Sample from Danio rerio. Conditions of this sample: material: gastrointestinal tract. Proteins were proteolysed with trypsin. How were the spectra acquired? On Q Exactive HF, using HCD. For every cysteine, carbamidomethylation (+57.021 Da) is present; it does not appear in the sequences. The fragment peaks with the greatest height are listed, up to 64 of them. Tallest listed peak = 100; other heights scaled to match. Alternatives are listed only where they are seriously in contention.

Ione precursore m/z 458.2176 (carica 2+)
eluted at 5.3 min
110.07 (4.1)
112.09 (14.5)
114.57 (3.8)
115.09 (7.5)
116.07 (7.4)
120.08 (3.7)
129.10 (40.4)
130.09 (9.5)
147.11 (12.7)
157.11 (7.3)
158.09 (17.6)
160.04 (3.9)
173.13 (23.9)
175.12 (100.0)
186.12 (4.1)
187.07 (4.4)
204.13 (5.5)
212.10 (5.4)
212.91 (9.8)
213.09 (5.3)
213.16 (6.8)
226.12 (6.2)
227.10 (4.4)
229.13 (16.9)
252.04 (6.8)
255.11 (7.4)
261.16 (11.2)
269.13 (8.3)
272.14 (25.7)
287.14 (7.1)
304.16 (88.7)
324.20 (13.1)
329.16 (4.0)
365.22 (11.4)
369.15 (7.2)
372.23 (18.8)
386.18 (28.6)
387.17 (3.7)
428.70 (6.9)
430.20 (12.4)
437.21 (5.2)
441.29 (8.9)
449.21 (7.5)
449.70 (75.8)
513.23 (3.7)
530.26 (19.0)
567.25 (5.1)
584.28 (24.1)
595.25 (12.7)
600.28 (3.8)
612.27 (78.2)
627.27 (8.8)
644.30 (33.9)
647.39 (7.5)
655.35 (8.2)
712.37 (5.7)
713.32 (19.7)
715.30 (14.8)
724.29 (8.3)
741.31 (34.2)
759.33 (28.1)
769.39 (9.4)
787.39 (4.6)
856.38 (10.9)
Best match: RDNPEER
Confidence: 0.99
Next best: none
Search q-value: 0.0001 | Neutral mass: 914.421 Da | Residues whose order the peaks leave open: P4-E5
Labelled peaks: 112.09 [imm. R-NH3]; 157.11 [y1-H2O]; 158.09 [y1-NH3]; 175.12 [y1]; 212.10 [int. NP]; 227.10 [int. PE]; 255.11 [b2-NH3]; 272.14 [b2]; 287.14 [y2-NH3]; 304.16 [y2]; 369.15 [b3-NH3]; 386.18 [b3]; 449.70 [precursor-NH3++]; 513.23 [y4-NH3]; 530.26 [y4]; 584.28 [a5]; 595.25 [b5-NH3]; 612.27 [b5]; 627.27 [y5-NH3]; 644.30 [y5]; 713.32 [a6]; 724.29 [b6-NH3]; 741.31 [b6]; 759.33 [y6]